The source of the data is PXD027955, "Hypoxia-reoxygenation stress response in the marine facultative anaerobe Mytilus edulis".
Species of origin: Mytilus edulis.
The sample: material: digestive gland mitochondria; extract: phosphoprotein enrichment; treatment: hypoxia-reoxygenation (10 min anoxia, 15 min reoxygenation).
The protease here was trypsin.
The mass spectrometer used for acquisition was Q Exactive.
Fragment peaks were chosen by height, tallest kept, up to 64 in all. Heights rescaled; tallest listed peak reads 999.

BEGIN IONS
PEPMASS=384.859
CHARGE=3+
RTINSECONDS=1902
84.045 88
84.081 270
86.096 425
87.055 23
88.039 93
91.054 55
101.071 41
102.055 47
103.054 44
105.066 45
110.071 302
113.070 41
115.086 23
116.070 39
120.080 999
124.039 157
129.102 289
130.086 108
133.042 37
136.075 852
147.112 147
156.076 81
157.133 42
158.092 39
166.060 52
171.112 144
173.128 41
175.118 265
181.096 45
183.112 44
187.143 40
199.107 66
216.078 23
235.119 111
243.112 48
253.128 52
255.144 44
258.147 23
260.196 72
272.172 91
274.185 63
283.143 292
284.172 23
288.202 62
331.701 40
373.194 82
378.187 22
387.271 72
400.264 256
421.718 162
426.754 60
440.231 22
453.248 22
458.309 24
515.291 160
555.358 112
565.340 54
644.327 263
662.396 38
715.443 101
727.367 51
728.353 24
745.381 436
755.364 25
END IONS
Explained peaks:
175.118 y1
272.172 y2
400.264 y3
515.291 y4
258.147 y4^2+
644.327 y5
745.381 y6
373.194 y6^2+
421.718 y7^2+
158.092 y1-NH3
255.144 y2-NH3
727.367 y6-H2O
728.353 y6-NH3
283.143 a2
171.112 int(PT-CO)
181.096 int(PT-H2O)
199.107 int(PT)
84.045 Imm-E-H2O
84.081 Imm-K-NH3
88.039 Imm-D
102.055 Imm-E
120.080 Imm-F
136.075 Imm-Y
Proposed sequence: FYPTEDKPR
Confidence: good
Modified residues: none | Elemental formula: C53H77N13O16 | Calculated monoisotopic mass: 1151.5611 Da | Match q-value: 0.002 | Order not shown by the fragments: F1-Y2